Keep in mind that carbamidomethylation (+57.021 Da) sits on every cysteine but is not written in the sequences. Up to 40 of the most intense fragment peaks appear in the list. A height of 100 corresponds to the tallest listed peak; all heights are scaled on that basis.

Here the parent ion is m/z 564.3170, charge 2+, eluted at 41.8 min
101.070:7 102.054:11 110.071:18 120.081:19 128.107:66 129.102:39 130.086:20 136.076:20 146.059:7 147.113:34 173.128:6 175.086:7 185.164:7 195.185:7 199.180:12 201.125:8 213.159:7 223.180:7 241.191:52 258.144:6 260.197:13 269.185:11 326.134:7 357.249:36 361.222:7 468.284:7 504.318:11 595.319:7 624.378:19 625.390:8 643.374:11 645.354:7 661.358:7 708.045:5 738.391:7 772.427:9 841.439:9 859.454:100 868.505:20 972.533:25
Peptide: [Acetyl]-LLSESAQPLK - 0.99
Mods: acetylation on the N-terminus
Molecular formula: C50H86N12O17
Calculated monoisotopic mass: 1126.6234 Da
Matched intensity: 68%
Backbone bonds with an ion: 7 of 9
Organism: Homo sapiens
Measured neutral mass: 1126.619 Da
Order not shown by the fragments: S5-Q7
Fragment assignments: Imm-Q (101.070), Imm-E (102.054), a1 (128.107), y1-H2O (129.102), y1-NH3 (130.086), y1 (147.113), int. LS-CO (173.128), int. LS (201.125), a2 (241.191), y2 (260.197), b2 (269.185), y3 (357.249), y4-NH3 (468.284), y6 (643.374), y7 (772.427), y8-H2O (841.439), y8 (859.454), y9 (972.533)

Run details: The sample derives from Homo sapiens. The digest was prepared with trypsin. Note that fragmentation was by HCD.